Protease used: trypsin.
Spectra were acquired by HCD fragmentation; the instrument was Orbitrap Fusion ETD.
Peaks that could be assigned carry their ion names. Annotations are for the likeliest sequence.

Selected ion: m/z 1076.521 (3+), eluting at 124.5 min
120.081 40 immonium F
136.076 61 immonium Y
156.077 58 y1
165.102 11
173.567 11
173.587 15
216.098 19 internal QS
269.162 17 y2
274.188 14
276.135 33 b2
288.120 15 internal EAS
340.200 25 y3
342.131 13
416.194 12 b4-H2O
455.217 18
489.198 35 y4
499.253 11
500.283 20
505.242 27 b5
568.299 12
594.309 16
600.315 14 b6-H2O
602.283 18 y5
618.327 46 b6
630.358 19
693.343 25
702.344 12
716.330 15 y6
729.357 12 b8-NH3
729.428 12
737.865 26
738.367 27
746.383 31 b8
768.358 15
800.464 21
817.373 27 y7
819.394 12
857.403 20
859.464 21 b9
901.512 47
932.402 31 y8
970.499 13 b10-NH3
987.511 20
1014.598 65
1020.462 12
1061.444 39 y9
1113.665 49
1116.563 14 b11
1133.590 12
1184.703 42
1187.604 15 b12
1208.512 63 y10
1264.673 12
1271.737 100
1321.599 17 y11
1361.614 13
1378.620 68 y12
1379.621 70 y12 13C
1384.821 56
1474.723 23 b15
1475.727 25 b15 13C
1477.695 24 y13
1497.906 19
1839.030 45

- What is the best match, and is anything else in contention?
  FQSAAIGALQEASEAYLVGLFEDTNLC[+45.9877]AIH (almost certain)

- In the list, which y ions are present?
  y1, y2, y3, y4, y5, y6, y7, y8, y9, y10, y11, y12 and y13.

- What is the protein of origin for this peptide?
  Histone H3.3 (H3-3a, P84244), residues 85 to 114; the same sequence is also encoded elsewhere (other genes: 2).

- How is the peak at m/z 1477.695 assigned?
  Peak at m/z 1477.695, assigned y13: the last 13 residues (VGLFEDTNLCAIH), charge 1+.

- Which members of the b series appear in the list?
  b2, b5, b6, b8, b9, b11, b12 and b15.